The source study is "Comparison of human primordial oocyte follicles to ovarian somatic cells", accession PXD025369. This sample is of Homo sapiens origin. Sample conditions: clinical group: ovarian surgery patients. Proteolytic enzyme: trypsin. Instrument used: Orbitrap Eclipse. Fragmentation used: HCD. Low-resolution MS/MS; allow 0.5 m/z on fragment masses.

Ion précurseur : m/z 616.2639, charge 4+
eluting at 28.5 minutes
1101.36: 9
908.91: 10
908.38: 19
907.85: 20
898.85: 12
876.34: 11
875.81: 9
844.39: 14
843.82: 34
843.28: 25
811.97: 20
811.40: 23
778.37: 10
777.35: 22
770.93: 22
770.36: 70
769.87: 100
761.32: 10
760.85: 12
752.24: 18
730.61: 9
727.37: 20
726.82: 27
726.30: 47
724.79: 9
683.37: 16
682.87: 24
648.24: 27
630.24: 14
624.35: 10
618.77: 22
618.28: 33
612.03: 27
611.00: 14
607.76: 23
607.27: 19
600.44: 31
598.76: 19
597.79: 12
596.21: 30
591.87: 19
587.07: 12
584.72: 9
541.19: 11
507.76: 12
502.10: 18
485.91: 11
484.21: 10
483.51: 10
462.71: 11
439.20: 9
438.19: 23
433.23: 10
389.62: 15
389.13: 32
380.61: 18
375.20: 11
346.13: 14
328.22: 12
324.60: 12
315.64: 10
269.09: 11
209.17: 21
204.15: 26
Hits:
* AHHSSQEM(ox)SSEYREYADSFGK, confident
Mods: oxidation on M8
Calculated mass: 2461.0241 Da
Share of listed intensity explained: 43%
Bonds covered: 12 of 20
Species: Homo sapiens
Annotated peaks:
204.15 → y2
209.17 → b2
346.13 → b3
389.13 → b7^2
433.23 → b4
438.19 → y4
439.20 → y4 M+1
462.71 → b8^2
607.27 → y6-NH3
612.03 → precursor-H2O^4
618.28 → y10^2
624.35 → y6
630.24 → b6-H2O
648.24 → b6
682.87 → y11^2
726.30 → y12^2
769.87 → y13^2
777.35 → b7
778.37 → b7 M+1
843.82 → y14^2
907.85 → y15^2